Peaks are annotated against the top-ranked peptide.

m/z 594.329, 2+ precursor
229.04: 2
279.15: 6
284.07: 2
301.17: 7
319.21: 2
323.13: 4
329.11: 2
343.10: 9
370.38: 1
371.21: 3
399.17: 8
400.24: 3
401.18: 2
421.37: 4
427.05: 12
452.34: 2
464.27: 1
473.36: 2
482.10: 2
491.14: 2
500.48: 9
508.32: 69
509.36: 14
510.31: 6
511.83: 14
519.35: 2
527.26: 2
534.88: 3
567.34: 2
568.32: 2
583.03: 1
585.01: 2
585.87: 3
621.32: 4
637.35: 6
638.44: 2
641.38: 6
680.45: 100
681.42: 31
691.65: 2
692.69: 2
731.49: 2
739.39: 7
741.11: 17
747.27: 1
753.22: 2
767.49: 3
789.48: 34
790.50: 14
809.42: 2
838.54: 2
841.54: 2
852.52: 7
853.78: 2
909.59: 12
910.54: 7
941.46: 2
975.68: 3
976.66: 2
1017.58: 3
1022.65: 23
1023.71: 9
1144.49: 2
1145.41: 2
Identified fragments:
b7	680.45
y5	508.32
y8	789.48
b7 iso1	681.42
b11	1022.65
y8 iso1	790.50
y5 iso1	509.36
b10	909.59
b11 iso1	1023.71
b4	399.17
b10 iso1	910.54
a8	739.39
y2	279.15
y6	621.32
y4	421.37
b8	767.49
y10	1017.58
a4	371.21
b6	567.34
b9	838.54
Shortlist:
#1 AVPMPAISAALF [99%]
Theoretical neutral mass: 1186.6420 Da; Bonds covered: 8 of 11; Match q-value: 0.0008; Peptide ends: one end was not made by the enzyme; Order not shown by the fragments: A1-V2, P3-M4, P5-A6

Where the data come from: Origin (species): Cutibacterium granulosum DSM 20700. Proteolysis: trypsin. Run on Orbitrap Fusion Lumos, fragmented with CID. Fragment masses are of low resolution, good to about 0.5 m/z.